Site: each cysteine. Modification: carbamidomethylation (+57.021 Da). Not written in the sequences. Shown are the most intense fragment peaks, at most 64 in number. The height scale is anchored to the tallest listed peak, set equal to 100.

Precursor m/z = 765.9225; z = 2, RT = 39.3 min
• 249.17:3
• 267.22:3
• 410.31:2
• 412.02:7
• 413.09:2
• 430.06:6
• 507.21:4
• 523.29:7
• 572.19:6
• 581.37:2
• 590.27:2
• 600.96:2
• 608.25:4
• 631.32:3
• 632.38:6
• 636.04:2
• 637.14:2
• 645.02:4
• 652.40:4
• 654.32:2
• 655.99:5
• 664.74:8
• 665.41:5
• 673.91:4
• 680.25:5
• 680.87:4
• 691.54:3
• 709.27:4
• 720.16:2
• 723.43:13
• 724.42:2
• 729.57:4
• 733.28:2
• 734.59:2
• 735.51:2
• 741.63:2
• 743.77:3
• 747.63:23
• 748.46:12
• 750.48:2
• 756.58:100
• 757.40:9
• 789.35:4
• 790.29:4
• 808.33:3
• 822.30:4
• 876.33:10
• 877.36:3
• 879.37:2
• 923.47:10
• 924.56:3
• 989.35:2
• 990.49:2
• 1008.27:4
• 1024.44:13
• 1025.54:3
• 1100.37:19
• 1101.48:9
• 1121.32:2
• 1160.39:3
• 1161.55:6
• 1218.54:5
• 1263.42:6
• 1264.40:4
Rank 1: LAQGHTTVAELTQR(+6) (prob. 0.99)
Formula: C58[13C]6H109N21O22
Protein: Plectin (Plec, Q9QXS1)
Position in protein: 2816-2829
Ion assignments:
• 249.17:3 <unknown>
• 267.22:3 <unknown>
• 410.31:2 <y3>
• 412.02:7 <unknown>
• 413.09:2 <unknown>
• 430.06:6 <unknown>
• 507.21:4 <b5>
• 523.29:7 <y4>
• 572.19:6 <unknown>
• 581.37:2 <unknown>
• 590.27:2 <b6-H2O>
• 600.96:2 <unknown>
• 608.25:4 <b6>
• 631.32:3 <unknown>
• 632.38:6 <unknown>
• 636.04:2 <unknown>
• 637.14:2 <unknown>
• 645.02:4 <unknown>
• 652.40:4 <y5>
• 654.32:2 <unknown>
• 655.99:5 <unknown>
• 664.74:8 <y12-H2O^2+>
• 665.41:5 <unknown>
• 673.91:4 <y12^2+>
• 680.25:5 <unknown>
• 680.87:4 <unknown>
• 691.54:3 <unknown>
• 709.27:4 <b7>
• 720.16:2 <unknown>
• 723.43:13 <y6>
• 724.42:2 <y6 isotope>
• 729.57:4 <unknown>
• 733.28:2 <unknown>
• 734.59:2 <unknown>
• 735.51:2 <unknown>
• 741.63:2 <unknown>
• 743.77:3 <unknown>
• 747.63:23 <unknown>
• 748.46:12 <unknown>
• 750.48:2 <unknown>
• 756.58:100 <parent-H2O^2+>
• 757.40:9 <unknown>
• 789.35:4 <unknown>
• 790.29:4 <unknown>
• 808.33:3 <b8>
• 822.30:4 <unknown>
• 876.33:10 <unknown>
• 877.36:3 <unknown>
• 879.37:2 <b9>
• 923.47:10 <y8>
• 924.56:3 <y8 isotope>
• 989.35:2 <unknown>
• 990.49:2 <b10-H2O>
• 1008.27:4 <unknown>
• 1024.44:13 <y9>
• 1025.54:3 <y9 isotope>
• 1100.37:19 <unknown>
• 1101.48:9 <unknown>
• 1121.32:2 <unknown>
• 1160.39:3 <unknown>
• 1161.55:6 <y10>
• 1218.54:5 <y11>
• 1263.42:6 <unknown>
• 1264.40:4 <unknown>

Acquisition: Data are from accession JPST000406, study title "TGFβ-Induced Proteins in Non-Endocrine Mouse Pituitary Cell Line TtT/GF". The sample material stems from Mus musculus. Protease for the digest: trypsin. Mass spectrometer: LTQ Orbitrap. Fragment masses are of low resolution, good to about 0.5 m/z.